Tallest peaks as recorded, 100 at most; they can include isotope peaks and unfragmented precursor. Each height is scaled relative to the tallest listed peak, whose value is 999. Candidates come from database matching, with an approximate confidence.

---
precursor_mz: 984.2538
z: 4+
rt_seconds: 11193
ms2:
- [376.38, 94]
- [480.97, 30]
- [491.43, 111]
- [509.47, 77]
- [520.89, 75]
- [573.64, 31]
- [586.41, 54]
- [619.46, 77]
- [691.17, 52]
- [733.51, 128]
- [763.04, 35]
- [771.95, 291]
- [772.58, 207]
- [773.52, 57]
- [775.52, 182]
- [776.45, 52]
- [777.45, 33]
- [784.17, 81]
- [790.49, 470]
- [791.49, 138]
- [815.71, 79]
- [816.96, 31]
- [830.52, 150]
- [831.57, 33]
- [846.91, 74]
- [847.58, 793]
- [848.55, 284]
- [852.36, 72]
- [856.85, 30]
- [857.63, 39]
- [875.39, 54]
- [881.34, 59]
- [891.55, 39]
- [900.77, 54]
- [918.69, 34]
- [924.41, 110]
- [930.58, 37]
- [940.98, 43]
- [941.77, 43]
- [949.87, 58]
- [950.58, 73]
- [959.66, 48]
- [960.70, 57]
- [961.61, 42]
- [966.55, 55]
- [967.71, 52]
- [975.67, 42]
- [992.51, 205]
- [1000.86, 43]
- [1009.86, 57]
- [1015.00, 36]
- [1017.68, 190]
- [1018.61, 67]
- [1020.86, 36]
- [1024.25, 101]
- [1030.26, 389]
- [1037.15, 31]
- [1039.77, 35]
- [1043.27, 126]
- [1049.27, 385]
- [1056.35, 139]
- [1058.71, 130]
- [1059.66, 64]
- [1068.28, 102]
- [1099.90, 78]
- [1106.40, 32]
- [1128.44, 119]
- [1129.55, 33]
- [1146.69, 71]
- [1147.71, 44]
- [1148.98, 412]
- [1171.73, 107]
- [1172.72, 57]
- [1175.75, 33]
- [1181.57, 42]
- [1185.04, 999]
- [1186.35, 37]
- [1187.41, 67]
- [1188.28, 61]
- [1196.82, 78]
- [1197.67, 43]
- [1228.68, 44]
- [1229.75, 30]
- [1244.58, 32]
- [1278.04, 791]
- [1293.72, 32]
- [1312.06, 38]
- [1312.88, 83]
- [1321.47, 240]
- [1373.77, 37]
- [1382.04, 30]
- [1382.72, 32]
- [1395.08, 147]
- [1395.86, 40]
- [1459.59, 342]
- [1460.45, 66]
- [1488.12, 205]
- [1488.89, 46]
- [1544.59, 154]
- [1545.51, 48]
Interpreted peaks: 376.38 y(1), 491.43 y(2), 619.46 y(3), 733.51 y(4), 790.49 y(5), 847.58 y(6), 960.70 y(7), 1017.68 y(8), 1146.69 y(9), 1293.72 y(10), 784.17 y(12)^2, 1196.82 y(21)^2, 775.52 b(6), 1058.71 b(9), 1171.73 b(10), 1228.68 b(11), 1056.35 b(20)^2, 1128.44 b(22)^2, 1185.04 b(23)^2, 1278.04 b(24)^2, 1321.47 b(25)^2, 1395.08 b(26)^2, 1459.59 b(27)^2, 1544.59 b(29)^2, 830.52 y(6)-NH3, 1488.12 b(28)^2 or y(27)^2, 776.45 b(6) M+1, 791.49 y(5) M+1, 831.57 y(6)-NH3 M+1, 848.55 y(6) M+1, 961.61 y(7) M+1, 1018.61 y(8) M+1, 1059.66 b(9) M+1, 1147.71 y(9) M+1, 1172.72 b(10) M+1, 1229.75 b(11) M+1
Peptide: (tmt)-QTGTSAPSVIGSNLSTSVGHSGIWSFEGIGGNQDK(tmt) (prob. 0.99)
PTMs: a TMT 6/10/11-plex tag on the N-terminus and a TMT 6/10/11-plex tag on K35 | Precursor error: -1.3 ppm | Explained intensity: 58% | Bond coverage: 19 of 34 | Organism: Homo sapiens

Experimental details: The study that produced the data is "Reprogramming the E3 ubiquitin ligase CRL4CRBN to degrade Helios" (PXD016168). Sampled organism(s): Homo sapiens. Enzyme: trypsin. Instrument and fragmentation method: Orbitrap Fusion Lumos, CID. The fragment scans are low resolution (about ±0.5 m/z).